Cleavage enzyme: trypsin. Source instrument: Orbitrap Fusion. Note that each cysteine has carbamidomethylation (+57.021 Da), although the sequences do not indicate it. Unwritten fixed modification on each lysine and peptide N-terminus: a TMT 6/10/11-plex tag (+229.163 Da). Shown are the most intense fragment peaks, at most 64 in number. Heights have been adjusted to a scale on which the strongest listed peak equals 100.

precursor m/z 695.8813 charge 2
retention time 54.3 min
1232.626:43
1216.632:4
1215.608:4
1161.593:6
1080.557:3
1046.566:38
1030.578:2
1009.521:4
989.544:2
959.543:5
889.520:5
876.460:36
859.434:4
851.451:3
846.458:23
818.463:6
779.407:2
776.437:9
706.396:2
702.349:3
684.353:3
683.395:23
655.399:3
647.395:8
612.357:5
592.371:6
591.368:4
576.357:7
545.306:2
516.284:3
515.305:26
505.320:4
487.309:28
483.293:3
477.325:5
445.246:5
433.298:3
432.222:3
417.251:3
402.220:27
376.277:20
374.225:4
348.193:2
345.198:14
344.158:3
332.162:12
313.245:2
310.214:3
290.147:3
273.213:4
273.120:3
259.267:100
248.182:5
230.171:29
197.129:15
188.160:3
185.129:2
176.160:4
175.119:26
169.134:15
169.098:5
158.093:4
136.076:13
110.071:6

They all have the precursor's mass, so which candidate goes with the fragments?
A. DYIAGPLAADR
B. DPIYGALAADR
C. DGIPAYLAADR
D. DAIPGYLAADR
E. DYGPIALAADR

Option C: DGIPAYLAADR.

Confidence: confident
Ion assignments: 1046.57 y10+; 876.46 y8+; 230.17 cleaved tag; 487.31 a3+; 402.22 b2+; 515.31 b3+; 175.12 y1+; 683.40 b5+; 846.46 b6+; 345.20 b1+; 136.08 Y immonium; 332.16 internal-PAY; 818.46 a6+; 445.25 internal-IPAY; 612.36 b4+; 169.10 internal-PA; 959.54 b7+; 374.23 a2+; 158.09 y1-NH3+; 859.43 y8-NH3+; 516.28 internal-PAYLA; 273.12 y2-NH3+; 290.15 y2+; 655.40 a5+; 432.22 y4+; 344.16 y3-NH3+; 779.41 y7+; 1030.58 b8+; 989.54 y9+; 185.13 internal-LA; 348.19 internal-AYL; 545.31 y5+